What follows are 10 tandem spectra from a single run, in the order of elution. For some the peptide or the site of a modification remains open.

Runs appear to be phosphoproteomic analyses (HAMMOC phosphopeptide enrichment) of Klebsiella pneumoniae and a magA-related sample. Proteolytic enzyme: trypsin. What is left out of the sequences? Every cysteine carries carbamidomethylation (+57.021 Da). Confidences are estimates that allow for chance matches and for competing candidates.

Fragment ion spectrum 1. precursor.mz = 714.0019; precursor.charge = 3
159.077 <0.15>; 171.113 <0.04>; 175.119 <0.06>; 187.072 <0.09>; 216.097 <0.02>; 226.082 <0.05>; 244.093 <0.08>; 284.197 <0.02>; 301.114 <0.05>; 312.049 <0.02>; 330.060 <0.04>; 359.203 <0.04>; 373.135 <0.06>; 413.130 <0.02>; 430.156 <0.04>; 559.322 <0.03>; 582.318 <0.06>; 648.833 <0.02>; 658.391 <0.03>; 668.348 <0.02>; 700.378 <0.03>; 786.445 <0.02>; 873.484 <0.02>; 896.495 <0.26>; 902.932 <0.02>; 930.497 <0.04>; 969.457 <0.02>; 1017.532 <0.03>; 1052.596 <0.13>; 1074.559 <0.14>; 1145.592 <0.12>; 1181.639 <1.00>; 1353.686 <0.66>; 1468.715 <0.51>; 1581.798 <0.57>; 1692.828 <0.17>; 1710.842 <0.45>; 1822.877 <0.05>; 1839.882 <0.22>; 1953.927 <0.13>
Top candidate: DANEEIDGDERPVTSHLSR
Estimated confidence: almost certain, 99%
Formula: C86H138N28O36
What each peak is:
ion	m/z
a2	159.077
y1	175.119
b2	187.072
int. NE-CO	216.097
int. NE-H2O	226.082
int. NE	244.093
b3	301.114
int. NEE	373.135
b4-NH3	413.130
b4	430.156
y10-H2O++	582.318
y11++	648.833
y12-H2O++	668.348
y6	700.378
y8	896.495
y9	1052.596
y10	1181.639
y12	1353.686
y13	1468.715
y14	1581.798
y15-H2O	1692.828
y15	1710.842
y16	1839.882
y17	1953.927

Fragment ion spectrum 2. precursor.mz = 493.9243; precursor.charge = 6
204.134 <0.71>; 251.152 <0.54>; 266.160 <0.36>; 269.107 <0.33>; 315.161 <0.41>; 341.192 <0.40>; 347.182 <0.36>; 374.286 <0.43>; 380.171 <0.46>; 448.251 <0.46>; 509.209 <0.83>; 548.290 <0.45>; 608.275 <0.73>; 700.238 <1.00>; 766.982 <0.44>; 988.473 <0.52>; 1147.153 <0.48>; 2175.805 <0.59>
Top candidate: HGGQEVYHIHMHLLGGRPLGPM[Oxidation]LAHKG
Estimated confidence: less likely, 30%
Close rivals: HGGQEVYHIHM[Oxidation]HLLGGRPLGPMLAHKG (less likely, 25%)
What each peak is for the first candidate:
ion	m/z
y2	204.134
y3	341.192
b4	380.171
b5	509.209
b6	608.275

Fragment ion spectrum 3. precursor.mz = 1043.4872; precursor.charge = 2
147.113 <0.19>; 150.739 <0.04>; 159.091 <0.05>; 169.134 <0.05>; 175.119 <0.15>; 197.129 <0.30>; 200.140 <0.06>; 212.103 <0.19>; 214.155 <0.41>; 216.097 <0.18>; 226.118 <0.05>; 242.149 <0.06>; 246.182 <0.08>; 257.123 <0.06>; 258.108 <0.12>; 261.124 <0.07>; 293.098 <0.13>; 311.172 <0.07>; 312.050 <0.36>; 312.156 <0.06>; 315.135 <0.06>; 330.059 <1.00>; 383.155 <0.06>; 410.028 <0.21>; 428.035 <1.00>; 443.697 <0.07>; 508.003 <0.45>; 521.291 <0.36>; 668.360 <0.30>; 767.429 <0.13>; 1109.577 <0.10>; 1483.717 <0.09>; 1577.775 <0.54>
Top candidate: QISQM[Oxidation]EDEAEAAVFSSTVK
Estimated confidence: highly likely, 90%
Formula: C87H140N22O35S
What each peak is:
ion	m/z
y1	147.113
a2	214.155
b2	242.149
y2	246.182
b3-H2O	311.172
b3-NH3	312.156
y5	521.291
y6	668.360
y7	767.429
y11	1109.577

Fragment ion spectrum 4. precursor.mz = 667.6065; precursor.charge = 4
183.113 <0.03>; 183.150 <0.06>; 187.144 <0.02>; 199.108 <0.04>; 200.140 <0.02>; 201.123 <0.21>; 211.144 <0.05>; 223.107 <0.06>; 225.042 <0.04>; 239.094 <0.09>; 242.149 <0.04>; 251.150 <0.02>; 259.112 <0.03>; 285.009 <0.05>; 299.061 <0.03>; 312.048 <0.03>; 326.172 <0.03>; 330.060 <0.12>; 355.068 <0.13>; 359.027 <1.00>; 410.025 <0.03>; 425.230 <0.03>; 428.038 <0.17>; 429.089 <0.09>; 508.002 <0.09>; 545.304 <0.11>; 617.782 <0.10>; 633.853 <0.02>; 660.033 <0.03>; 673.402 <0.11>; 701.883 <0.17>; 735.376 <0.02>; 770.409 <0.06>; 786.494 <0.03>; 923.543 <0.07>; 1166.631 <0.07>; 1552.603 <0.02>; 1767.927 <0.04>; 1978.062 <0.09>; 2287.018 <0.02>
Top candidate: TPLQSYPLDIHHVQDHLKALADR
Estimated confidence: highly likely, 90%
Formula: C119H187N35O35
What each peak is:
ion	m/z
b2	199.108
int. PLD	326.172
y5	545.304
y17+++	660.033
y6	673.402
y12++	701.883
y13++	770.409
y7	786.494
y8	923.543
y10	1166.631
y15	1767.927
y17	1978.062

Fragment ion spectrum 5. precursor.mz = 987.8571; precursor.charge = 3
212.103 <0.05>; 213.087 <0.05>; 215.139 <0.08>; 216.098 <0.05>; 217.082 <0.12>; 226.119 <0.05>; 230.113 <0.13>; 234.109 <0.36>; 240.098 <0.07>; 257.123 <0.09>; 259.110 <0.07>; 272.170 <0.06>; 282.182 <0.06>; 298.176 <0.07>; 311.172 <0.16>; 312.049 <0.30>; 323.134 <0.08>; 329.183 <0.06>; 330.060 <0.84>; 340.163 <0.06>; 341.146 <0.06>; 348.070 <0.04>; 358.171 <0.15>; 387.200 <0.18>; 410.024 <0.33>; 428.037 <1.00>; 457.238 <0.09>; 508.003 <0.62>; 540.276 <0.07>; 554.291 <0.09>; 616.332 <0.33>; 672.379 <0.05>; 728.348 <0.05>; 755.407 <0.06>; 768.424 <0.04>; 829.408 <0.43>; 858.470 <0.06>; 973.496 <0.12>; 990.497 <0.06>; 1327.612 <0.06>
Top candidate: VTQQTLTLTFNSGGVLTNIDNKPALTSQ
Estimated confidence: about even, 60%
What each peak is:
ion	m/z
y2-H2O	216.098
y2-NH3	217.082
y2	234.109
int. PAL	282.182
b3-H2O	311.172
b3	329.183
int. TQQ-H2O	340.163
int. TQQ	358.171
b4	457.238
b5-H2O	540.276
y6	616.332
y8	858.470
y9	973.496

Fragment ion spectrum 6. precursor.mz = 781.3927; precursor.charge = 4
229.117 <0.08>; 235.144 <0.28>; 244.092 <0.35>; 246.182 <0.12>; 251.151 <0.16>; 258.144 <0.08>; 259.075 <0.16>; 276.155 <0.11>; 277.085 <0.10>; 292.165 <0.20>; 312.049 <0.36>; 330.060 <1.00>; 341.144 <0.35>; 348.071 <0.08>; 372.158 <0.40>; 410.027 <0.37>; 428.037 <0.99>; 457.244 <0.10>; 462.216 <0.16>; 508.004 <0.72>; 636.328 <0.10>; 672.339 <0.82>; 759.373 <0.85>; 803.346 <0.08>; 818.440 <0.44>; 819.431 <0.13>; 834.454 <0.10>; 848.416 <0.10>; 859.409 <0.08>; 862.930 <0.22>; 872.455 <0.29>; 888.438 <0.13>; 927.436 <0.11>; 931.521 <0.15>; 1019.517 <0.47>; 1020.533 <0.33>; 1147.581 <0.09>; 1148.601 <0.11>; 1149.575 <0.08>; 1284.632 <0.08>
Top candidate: DAGFDLVELHSAHGYLLHQFLSPSANQR
Estimated confidence: highly likely, 90%
Formula: C140H208N40O42
What each peak is:
ion	m/z
b3	244.092
y6	672.339
y7	759.373
y8	872.455
y9	1019.517
y10	1147.581
y11	1284.632

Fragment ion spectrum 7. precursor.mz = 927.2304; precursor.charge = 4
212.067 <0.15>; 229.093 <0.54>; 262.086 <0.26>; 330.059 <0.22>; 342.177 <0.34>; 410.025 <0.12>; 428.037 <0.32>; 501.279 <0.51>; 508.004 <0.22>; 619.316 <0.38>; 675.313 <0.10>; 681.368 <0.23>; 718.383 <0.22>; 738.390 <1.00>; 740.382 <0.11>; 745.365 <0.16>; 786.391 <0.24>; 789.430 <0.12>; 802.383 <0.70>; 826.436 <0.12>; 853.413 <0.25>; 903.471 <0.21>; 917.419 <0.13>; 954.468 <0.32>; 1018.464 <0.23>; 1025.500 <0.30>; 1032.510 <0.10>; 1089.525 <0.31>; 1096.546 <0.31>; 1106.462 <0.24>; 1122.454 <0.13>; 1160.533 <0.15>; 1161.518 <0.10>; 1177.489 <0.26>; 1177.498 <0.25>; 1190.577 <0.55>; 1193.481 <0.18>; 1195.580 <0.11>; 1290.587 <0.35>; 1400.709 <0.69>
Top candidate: NNIPAPYALNVGQVLQVGNASGQPITGENAVSQASAR
Estimated confidence: highly likely, 90%
Formula: C158H257N49O54
What each peak is:
ion	m/z
b2-NH3	212.067
b2	229.093
b3	342.177
y6	619.316
y7	718.383
y8	789.430
y9	903.471
y10	1032.510
y11	1089.525
y12	1190.577
y14	1400.709

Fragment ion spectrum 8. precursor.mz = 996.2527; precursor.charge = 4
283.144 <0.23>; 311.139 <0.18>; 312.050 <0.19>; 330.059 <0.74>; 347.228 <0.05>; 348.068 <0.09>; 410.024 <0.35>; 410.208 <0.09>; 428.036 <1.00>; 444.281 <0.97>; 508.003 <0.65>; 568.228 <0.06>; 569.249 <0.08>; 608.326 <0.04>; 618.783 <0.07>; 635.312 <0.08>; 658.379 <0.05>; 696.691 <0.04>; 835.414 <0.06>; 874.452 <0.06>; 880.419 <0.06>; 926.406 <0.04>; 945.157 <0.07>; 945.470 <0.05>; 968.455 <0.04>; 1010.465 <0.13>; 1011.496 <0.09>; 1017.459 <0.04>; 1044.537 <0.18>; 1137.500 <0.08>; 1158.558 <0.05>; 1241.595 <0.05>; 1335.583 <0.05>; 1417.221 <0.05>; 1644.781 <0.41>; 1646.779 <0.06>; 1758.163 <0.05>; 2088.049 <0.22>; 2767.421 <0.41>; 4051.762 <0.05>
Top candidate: FYVNDAQGNQVAEIVFVPTGEHLSIIEHTDVDPSLK
Estimated confidence: highly likely, 90%
Formula: C179H273N45O58
What each peak is:
ion	m/z
a2	283.144
b2	311.139
y3	347.228
b3	410.208
y4	444.281
int. PTGEHL	635.312
y6	658.379
y19+++	696.691
y8	874.452
y17++	945.470
y9	1011.496
y19++	1044.537
b10	1137.500
b34+++	1241.595
y19	2088.049

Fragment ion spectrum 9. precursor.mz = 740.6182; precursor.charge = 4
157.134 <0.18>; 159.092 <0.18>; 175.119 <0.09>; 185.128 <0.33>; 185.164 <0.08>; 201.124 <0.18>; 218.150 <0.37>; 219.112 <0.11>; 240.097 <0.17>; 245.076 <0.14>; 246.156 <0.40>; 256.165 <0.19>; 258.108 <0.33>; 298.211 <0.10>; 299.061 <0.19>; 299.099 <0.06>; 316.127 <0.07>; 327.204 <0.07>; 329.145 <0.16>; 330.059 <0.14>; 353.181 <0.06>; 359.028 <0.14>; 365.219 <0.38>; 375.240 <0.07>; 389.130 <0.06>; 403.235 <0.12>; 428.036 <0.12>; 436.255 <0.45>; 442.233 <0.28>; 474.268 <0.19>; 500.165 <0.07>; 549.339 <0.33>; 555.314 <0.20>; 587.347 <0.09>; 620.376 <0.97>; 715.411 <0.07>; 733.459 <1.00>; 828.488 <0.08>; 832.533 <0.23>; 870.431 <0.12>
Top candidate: STSFFVAADWLAEHIDDPEIQIIDAR
Estimated confidence: about even, 60%
What each peak is:
ion	m/z
immonium W	159.092
y1	175.119
y2	246.156
b3-H2O	258.108
y4	474.268
y5	587.347
y6	715.411
y7	828.488

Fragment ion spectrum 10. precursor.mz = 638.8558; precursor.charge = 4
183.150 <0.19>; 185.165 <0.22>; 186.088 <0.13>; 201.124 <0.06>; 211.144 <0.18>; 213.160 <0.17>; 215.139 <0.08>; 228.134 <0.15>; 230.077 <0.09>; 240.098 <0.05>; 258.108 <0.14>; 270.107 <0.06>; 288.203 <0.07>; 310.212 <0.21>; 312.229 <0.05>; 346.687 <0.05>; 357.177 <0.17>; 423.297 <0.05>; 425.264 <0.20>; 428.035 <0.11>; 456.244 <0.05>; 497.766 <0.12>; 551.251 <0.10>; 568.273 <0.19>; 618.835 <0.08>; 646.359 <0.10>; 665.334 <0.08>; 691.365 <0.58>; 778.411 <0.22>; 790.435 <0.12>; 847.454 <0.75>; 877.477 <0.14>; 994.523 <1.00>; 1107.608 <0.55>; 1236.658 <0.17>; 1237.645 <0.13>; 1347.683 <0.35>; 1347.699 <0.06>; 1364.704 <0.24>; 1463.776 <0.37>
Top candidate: NADGPLPIVIVVQEIFGVHEHIR
Estimated confidence: almost certain, 99%
Formula: C117H186N32O32
What each peak is:
ion	m/z
int. PL-CO	183.150
int. IV-CO	185.165
b2	186.088
int. PL	211.144
int. IV	213.160
int. VQ	228.134
int. QE-H2O	240.098
int. QE	258.108
int. DGP	270.107
y2	288.203
int. PIV	310.212
int. VIV	312.229
int. VQE	357.177
int. LPIV	423.297
y3	425.264
int. VVQE	456.244
y8++	497.766
b6-NH3	551.251
b6	568.273
y5	691.365
b8	778.411
y6	790.435
y7	847.454
b9	877.477
y8	994.523
y9	1107.608
y10	1236.658
y11-NH3	1347.683
y11	1364.704
y12	1463.776